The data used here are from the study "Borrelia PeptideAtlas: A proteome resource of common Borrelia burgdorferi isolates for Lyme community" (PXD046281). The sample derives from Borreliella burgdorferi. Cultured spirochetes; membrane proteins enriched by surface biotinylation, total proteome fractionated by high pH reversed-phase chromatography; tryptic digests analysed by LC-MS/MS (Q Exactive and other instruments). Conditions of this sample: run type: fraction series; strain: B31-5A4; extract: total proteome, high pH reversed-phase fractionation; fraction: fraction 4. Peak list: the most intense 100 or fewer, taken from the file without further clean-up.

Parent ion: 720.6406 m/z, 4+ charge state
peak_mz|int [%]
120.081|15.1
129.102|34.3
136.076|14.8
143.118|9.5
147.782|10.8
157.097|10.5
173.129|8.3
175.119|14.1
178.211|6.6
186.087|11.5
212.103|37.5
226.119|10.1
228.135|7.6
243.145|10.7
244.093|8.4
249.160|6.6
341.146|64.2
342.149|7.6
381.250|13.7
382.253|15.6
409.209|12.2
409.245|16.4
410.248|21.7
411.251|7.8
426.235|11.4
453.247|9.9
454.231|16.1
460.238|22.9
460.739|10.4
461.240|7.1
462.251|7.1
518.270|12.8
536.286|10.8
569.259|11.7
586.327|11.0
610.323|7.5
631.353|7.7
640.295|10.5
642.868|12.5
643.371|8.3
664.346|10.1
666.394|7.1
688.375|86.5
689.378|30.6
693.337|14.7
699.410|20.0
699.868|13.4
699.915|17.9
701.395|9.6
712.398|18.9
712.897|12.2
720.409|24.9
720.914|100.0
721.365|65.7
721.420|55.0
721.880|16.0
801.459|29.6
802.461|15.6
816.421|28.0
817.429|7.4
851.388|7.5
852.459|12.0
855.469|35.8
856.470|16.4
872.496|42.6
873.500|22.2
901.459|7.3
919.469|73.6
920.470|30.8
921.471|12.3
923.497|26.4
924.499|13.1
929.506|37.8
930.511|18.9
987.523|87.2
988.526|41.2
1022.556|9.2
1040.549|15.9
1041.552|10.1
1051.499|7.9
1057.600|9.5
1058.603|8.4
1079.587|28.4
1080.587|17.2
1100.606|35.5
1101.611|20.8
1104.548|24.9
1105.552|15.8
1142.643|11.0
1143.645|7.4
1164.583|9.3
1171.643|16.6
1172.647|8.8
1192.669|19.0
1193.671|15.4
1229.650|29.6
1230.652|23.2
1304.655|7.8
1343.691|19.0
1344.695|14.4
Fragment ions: 175.12 -> y1 +R | 212.10 -> y3^2 +TM[Oxidation] | 536.29 -> y4 +L | 664.35 -> y5 +Q | 919.47 -> y8 +PGT | 460.24 -> y8^2 | 1104.55 -> y10 +GQ | 1304.66 -> y12 +SI | 243.15 -> b2 +NK | 666.39 -> b6 | 852.46 -> b8 +GE | 923.50 -> b9 +A | 462.25 -> b9^2 | 1022.56 -> b10 +V | 1079.59 -> b11 +G | 1192.67 -> b12 +I | 518.27 -> y4-H2O | 701.40 -> y6-CH4SO | 855.47 -> y8-CH4SO | 901.46 -> y8-H2O | 1040.55 -> y10-CH4SO | 226.12 -> b2-NH3 | 453.25 -> b9-H2O^2 | 228.14 -> int AVG | 610.32 -> int PVNIGE | 460.74 -> y8^2 M+1 | 461.24 -> y8^2 M+2 | 856.47 -> y8-CH4SO M+1 | 920.47 -> y8 M+1 | 921.47 -> y8 M+2 | 924.50 -> b9 M+1 | 1041.55 -> y10-CH4SO M+1 | 1080.59 -> b11 M+1 | 1105.55 -> y10 M+1 | 1193.67 -> b12 M+1
What it could be:
1) NKPVNIGEAVGIIAAQSIGQPGTQLTM[Oxidation]R 99%
Matched intensity: 29%
Cleavages seen: 14 of 27